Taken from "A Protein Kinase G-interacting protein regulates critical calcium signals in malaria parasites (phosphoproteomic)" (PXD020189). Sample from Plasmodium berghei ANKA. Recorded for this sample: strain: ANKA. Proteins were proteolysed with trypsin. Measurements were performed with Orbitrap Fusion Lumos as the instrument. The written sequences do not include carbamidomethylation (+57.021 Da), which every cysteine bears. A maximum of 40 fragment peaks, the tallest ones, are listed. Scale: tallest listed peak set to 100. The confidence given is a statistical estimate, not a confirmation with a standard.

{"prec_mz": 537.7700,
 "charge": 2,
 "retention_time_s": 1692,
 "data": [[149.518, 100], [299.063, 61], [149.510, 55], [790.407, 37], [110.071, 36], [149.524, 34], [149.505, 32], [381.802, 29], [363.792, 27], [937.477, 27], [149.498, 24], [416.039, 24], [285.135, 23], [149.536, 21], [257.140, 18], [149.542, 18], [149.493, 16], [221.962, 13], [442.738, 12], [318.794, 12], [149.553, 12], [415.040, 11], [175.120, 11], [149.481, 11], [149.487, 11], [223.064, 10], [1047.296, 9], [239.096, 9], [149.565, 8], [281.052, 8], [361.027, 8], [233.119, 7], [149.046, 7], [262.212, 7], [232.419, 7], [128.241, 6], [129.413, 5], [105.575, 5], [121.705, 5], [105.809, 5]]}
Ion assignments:
| m/z | ion |
|---|---|
| 175.120 | y1+ +R |
| 790.407 | y7+ |
| 937.477 | y8+ +F |
| 285.135 | b2+ +HF |
| 257.140 | a2+ |
| 110.071 | immonium H |
Leading candidate: HFANTSEIR
Confidence: fairly high
Modified residues: none
Chemical formula: C46H71N15O15
Calculated mass: 1073.5254 Da
Mass error: +0.0 ppm
Taxon: Plasmodium berghei
Precursor neutral mass: 1073.525 Da
Order not shown by the fragments: A3-I8